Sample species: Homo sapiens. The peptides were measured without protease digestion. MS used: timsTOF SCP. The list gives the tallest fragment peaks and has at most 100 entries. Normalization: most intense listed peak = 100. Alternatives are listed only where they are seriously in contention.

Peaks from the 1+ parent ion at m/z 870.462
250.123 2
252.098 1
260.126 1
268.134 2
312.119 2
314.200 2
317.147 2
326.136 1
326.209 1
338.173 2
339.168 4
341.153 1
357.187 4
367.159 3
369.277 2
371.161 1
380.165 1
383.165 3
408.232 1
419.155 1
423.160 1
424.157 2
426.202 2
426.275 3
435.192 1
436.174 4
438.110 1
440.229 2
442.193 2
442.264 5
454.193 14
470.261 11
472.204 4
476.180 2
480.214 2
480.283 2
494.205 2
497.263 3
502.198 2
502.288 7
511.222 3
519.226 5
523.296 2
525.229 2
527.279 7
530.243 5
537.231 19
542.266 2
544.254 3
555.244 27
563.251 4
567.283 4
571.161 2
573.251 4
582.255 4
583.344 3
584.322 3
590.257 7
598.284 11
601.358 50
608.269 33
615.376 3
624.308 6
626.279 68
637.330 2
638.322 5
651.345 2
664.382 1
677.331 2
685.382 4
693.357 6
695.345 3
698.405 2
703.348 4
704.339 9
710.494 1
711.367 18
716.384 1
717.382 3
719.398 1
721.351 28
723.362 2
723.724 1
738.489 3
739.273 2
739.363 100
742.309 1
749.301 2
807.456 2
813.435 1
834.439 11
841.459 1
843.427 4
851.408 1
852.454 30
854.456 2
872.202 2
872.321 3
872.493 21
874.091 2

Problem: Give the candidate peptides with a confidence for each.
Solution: GPDPSTAIL
Estimated probability: 0.99

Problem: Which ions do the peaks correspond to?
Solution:
601.358,y_6
716.384,y_7
813.435,y_8
367.159,b_4
454.193,b_5
555.244,b_6
626.279,b_7
739.363,b_8
583.344,y_6-H2O
537.231,b_6-H2O
608.269,b_7-H2O
721.351,b_8-H2O
339.168,a_4
426.202,a_5
598.284,a_7
711.367,a_8
852.454,precursor-H2O
260.126,int STA
470.261,int PSTAI

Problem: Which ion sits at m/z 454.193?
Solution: You are looking at b_5 at m/z 454.193, which corresponds to the first 5 residues (GPDPS), charge 1+.

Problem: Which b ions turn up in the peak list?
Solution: b4, b5, b6, b7 and b8.

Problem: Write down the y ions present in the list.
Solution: y6, y7 and y8.